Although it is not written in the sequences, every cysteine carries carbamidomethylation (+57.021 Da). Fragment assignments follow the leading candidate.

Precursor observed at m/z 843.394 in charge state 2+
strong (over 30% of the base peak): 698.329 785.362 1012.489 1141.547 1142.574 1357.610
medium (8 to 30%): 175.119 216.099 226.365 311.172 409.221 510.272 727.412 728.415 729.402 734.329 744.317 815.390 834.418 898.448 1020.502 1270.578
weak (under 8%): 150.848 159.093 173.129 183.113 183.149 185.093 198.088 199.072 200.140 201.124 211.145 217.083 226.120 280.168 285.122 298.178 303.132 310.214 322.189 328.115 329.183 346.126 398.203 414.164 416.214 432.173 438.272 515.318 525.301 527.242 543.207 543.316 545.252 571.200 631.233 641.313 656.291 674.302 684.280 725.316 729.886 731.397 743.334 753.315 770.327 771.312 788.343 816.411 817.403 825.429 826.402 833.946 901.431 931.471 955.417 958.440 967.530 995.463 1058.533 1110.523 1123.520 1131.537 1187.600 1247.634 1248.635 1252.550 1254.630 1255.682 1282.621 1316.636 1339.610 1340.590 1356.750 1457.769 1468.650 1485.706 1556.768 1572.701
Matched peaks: 173.129 (a2), 175.119 (y1), 183.113 (b2-H2O), 198.088 (internal-SQ-H2O), 199.072 (internal-SE-H2O), 201.124 (b2), 216.099 (internal-SQ), 217.083 (internal-SE), 285.122 (internal-SQS-H2O), 303.132 (internal-SQS), 311.172 (b3-H2O), 322.189 (y2), 328.115 (internal-SEE-H2O), 329.183 (b3), 346.126 (internal-SEE), 398.203 (b4-H2O), 409.221 (y3), 416.214 (b4), 432.173 (internal-SQSE), 510.272 (y4), 527.242 (b5-H2O), 545.252 (b5), 641.313 (y5), 656.291 (b6-H2O), 674.302 (b6), 698.329 (y6), 734.329 (y13-H2O++), 743.334 (y13++), 770.327 (b7-H2O), 771.312 (b7-NH3), 785.362 (y7), 788.343 (b7), 898.448 (y8), 901.431 (b8), 995.463 (y9-NH3), 1012.489 (y9), 1123.520 (y10-H2O), 1141.547 (y10), 1270.578 (y11), 1339.610 (y12-H2O), 1340.590 (y12-NH3), 1357.610 (y12), 1468.650 (y13-NH3), 1572.701 (y14)
Best candidate: LSQSEENISGMTSFR
Certainty: 0.99
Modifications: none
Calculated monoisotopic mass: 1684.7726 Da
Bond coverage: 14 of 14
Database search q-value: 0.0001
Stretches of unproven order: none

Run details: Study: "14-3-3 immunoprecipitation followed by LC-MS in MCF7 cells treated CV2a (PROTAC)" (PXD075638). The origin of the sample is Homo sapiens. Conditions of this sample: strain: MCF7; material: cells; extract: pan-14-3-3 immunoprecipitation. Protein cleavage by trypsin. Run on Orbitrap Exploris 480, fragmented with HCD.